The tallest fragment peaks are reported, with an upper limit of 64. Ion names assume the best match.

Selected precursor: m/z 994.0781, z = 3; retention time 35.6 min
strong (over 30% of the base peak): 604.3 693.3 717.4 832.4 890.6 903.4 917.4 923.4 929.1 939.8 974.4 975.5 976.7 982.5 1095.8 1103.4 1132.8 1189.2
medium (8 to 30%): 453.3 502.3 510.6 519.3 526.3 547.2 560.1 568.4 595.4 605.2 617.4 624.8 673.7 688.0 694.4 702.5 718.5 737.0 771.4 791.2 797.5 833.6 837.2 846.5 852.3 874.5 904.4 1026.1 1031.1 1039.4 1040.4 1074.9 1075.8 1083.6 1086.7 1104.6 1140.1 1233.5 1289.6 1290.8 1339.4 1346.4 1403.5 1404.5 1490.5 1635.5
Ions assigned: 547.2 is y4; 604.3 is y5; 717.4 is y6; 832.4 is y7; 903.4 is y8; 974.4 is y9; 1103.4 is y10; 1289.6 is y11; 874.5 is y16 2+; 1095.8 is y20 2+; 791.2 is b4; 502.3 is b6 2+; 1233.5 is b8; 617.4 is b8 2+; 1346.4 is b9; 673.7 is b9 2+; 1403.5 is b10; 846.5 is b13 2+; 939.8 is b14 2+; 1039.4 is b16 2+; 1074.9 is b17 2+; 1132.8 is b18 2+; 1189.2 is b19 2+; 1339.4 is b22 2+; 526.3 is b3-H3PO4; 693.3 is b4-H3PO4; 453.3 is b6-H3PO4 2+; 510.6 is b7-H3PO4 2+; 568.4 is b8-H3PO4 2+; 624.8 is b9-H3PO4 2+; 797.5 is b13-H3PO4 2+; 890.6 is b14-H3PO4 2+; 1026.1 is b17-H3PO4 2+; 1083.6 is b18-H3PO4 2+; 1140.1 is b19-H3PO4 2+; 702.5 is y12 2+ or b10 2+; 737.0 is y13-H2O 2+ or b11-H2O 2+; 1490.5 is b11 or y13; 605.2 is y5 isotope; 694.4 is b4-H3PO4 isotope; 718.5 is y6 isotope; 833.6 is y7 isotope; 904.4 is y8 isotope; 975.5 is y9 isotope; 1104.6 is y10 isotope; 1404.5 is b10 isotope
Putative peptide: (+229.16)-RS(+79.97)AS(+79.97)PDDDLGSSNWEAADLGNEER
How sure: 0.99
PTMs: a TMT 6/10/11-plex tag on the N-terminus, phosphorylation on S2 and phosphorylation on S4; Elemental formula: C112[13C]4H181N34[15N]O53P2; Precursor mass error: +0.0 ppm; Protein match: Small acidic protein (SMAP, O00193); Organism: Homo sapiens; Stretches of unproven order: R1-S4, P5-D6, S11-N13, N21-E22, E23-R24

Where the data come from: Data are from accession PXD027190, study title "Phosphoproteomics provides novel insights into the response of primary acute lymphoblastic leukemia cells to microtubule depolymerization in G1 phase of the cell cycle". Derived from Homo sapiens. Experimental condition: strain: ALL-5 primary acute lymphoblastic leukemia cells; material: cells (G1 phase, elutriated); health: acute lymphoblastic leukemia; medium: Iscove's Modified Dulbecco's Medium with supplements; extract: phosphopeptide enriched (TiO2 and Fe-NTA). The digesting enzyme was trypsin. These spectra were measured on Orbitrap Fusion Lumos. Fragment masses are of low resolution, good to about 0.5 m/z.